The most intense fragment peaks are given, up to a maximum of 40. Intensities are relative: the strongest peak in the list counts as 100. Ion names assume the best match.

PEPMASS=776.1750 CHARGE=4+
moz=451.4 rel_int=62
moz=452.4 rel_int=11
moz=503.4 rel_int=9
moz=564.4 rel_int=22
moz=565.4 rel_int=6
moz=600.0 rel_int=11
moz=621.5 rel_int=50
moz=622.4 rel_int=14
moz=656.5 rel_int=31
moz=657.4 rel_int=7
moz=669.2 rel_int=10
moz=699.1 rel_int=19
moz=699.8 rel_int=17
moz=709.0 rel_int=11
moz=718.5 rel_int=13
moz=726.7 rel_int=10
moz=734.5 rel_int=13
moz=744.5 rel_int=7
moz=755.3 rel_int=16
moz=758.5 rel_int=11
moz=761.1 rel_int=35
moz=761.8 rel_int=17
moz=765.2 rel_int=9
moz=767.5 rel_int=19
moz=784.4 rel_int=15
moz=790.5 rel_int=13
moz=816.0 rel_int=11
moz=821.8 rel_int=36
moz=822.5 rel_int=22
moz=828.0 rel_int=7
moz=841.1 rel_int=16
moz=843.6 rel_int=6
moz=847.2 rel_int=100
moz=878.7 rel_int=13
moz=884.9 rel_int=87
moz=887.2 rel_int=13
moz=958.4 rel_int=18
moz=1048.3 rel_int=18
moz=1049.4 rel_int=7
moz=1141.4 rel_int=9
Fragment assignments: 451.4 is y1 | 452.4 is y1 M+1 | 564.4 is y2 | 565.4 is y2 M+1 | 621.5 is y3 | 622.4 is y3 M+1 | 656.5 is b11-H2O^2+ | 709.0 is b12^2+ | 734.5 is y4 | 767.5 is y17^3+ | 784.4 is b5-H2O | 841.1 is y19^3+ | 843.6 is y10^2+ | 887.2 is y11^2+ | 1048.3 is b15^2+ | 1141.4 is b17^2+
Top candidate: (tmtpro)-GYGYGQGAGTLSMDK(tmtpro)GESLGIK(tmtpro) - 0.90
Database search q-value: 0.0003
From protein: Cysteine and glycine-rich protein 1 (Csrp1, P47875)
Residues: 70-91
Order not shown by the fragments: G1-G3, Y4-G5, Q6-L11, M13-K15, G16-E17

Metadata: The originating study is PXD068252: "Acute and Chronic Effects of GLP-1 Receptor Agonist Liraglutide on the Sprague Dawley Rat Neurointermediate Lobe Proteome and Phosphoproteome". Sample origin: Rattus norvegicus. Digestion: trypsin. Spectra were recorded on Orbitrap Fusion Lumos using CID fragmentation. Fragment tolerance: 0.5 m/z.